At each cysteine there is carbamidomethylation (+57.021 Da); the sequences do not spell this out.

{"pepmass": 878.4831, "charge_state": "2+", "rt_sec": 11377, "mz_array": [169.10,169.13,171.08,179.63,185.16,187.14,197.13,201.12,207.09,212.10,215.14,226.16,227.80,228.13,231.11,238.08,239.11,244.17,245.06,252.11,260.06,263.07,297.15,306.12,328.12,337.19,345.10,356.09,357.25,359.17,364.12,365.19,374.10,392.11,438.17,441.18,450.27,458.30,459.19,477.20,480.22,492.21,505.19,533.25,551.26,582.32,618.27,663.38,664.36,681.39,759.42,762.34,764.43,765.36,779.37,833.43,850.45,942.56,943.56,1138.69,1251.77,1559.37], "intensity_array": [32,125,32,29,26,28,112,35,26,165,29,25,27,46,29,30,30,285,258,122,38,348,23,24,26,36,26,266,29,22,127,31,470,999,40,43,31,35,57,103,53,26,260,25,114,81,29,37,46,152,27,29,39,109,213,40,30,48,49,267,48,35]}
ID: (fo)-SM(ox)EILPVGTLNVTLPK
Match probability: 90%
Precursor error: +1.6 ppm | Bonds covered: 8 of 15 | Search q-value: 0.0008 | Source protein: Oxysterol-binding protein-related protein 6 (Osbpl6, Q8BXR9) | Protein's organism: Mus musculus | Observed mass: 1754.952 Da | Order not shown by the fragments: S1-M2, P6-V7, G8-V12, P15-K16
Ions assigned:
169.13 → int(PV-CO)
187.14 → int(TL-CO)
197.13 → int(PV)
201.12 → int(VT)
215.14 → int(TL)
226.16 → y2-H2O
228.13 → int(LN)
244.17 → y2
245.06 → b2-H2O
263.07 → b2
328.12 → b3-CH4SO
357.25 → y3
364.12 → a3
374.10 → b3-H2O
392.11 → b3
458.30 → y4
477.20 → a4
505.19 → b4
582.32 → int(PVGTLN)
618.27 → b5
942.56 → y9
1138.69 → y11
1251.77 → y12

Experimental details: The sample derives from Mus musculus. Proteins were digested with trypsin. Measured on Q Exactive (HCD).